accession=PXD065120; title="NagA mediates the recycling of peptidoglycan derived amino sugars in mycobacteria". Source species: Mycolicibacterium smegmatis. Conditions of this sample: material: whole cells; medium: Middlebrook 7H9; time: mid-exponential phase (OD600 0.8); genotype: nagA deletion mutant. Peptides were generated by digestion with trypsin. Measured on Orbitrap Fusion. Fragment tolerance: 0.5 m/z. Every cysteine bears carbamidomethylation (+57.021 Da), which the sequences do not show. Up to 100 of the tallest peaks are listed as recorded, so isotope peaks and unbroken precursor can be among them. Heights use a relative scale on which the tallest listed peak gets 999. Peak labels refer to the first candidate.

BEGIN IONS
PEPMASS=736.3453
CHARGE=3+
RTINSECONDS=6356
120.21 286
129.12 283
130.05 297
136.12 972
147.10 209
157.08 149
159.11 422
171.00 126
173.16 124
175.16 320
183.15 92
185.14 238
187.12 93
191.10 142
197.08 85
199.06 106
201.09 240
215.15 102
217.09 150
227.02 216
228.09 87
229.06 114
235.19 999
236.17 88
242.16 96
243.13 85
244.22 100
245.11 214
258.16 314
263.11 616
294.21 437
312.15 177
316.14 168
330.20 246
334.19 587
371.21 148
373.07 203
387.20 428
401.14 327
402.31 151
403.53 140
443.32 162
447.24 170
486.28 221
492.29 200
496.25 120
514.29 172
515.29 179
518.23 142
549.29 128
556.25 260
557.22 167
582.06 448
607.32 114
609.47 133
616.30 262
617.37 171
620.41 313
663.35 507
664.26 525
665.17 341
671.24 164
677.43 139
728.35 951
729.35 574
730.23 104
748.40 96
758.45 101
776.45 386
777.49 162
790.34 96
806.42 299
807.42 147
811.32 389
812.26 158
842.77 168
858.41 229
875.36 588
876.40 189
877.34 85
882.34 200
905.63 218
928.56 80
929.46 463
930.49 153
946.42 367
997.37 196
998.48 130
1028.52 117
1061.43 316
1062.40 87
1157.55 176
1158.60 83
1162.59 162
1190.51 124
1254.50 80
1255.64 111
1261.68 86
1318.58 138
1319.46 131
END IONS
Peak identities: 147.10 = y1; 294.21 = y2; 556.25 = y4; 671.24 = y5; 728.35 = y6; 875.36 = y7; 946.42 = y8; 1061.43 = y9; 1190.51 = y10; 1318.58 = y12; 263.11 = b2; 334.19 = b3; 447.24 = b4; 663.35 = b6; 776.45 = b7; 1261.68 = b12; 129.12 = y1-H2O; 245.11 = b2-H2O; 316.14 = b3-H2O; 758.45 = b7-H2O; 235.19 = a2; 748.40 = a7; 928.56 = b9-H2O or y17-H2O 2+; 120.21 = imm F; 136.12 = imm Y; 729.35 = y6 13C; 777.49 = b7 13C; 876.40 = y7 13C; 1062.40 = y9 13C; 1319.46 = y12 13C
First choice: YVALTDILGAEDAFGDM[+15.9949]DFK, probability 0.99
Modified residues: oxidation on M17
Elemental formula: C99H147N21O34S
Theoretical neutral mass: 2206.0140 Da
Error: +0.0 ppm
Intensity explained: 44%
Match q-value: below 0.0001
Protein match: Polyribonucleotide nucleotidyltransferase (pnp, A0QVQ5)
Organism: Mycolicibacterium smegmatis